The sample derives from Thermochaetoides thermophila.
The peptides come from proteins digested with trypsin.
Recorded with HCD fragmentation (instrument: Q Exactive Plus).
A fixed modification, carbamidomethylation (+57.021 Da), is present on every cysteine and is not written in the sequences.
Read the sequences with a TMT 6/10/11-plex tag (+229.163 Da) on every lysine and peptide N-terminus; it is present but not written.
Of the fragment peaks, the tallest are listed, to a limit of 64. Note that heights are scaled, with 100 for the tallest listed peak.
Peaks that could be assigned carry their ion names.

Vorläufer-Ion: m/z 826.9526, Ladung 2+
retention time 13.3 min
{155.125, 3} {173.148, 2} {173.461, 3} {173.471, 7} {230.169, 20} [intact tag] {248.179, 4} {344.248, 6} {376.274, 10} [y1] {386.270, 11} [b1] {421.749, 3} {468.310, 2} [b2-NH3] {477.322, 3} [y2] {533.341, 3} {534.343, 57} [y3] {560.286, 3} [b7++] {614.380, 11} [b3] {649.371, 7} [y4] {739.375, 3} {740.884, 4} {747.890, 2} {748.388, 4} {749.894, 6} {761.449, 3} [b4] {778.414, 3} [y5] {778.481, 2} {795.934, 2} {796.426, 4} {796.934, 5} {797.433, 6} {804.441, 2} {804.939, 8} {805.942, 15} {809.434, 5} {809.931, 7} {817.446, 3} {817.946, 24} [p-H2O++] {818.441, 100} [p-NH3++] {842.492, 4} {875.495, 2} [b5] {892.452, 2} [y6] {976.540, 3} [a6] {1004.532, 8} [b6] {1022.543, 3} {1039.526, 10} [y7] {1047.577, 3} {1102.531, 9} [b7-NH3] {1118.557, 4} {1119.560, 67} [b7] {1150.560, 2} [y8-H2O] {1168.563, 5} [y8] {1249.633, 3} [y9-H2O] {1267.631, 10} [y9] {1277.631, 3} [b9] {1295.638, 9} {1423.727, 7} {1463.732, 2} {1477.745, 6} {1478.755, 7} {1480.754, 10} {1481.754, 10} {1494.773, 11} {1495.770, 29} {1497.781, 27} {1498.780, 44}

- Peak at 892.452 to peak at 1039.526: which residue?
  Subtraction gives 147.074, which matches the residue mass of phenylalanine (F) (147.068).

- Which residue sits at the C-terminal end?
  Lysine [K].

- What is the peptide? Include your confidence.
  RVEFNEDGTK
How sure: high, 99%

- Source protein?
  Eukaryotic translation initiation factor 3 subunit I (TIF34, G0S9H3, Chaetomium thermophilum), residues 98 to 107.

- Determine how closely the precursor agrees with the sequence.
  m/z calculated: 826.9540. Resulting error: -1.7 ppm.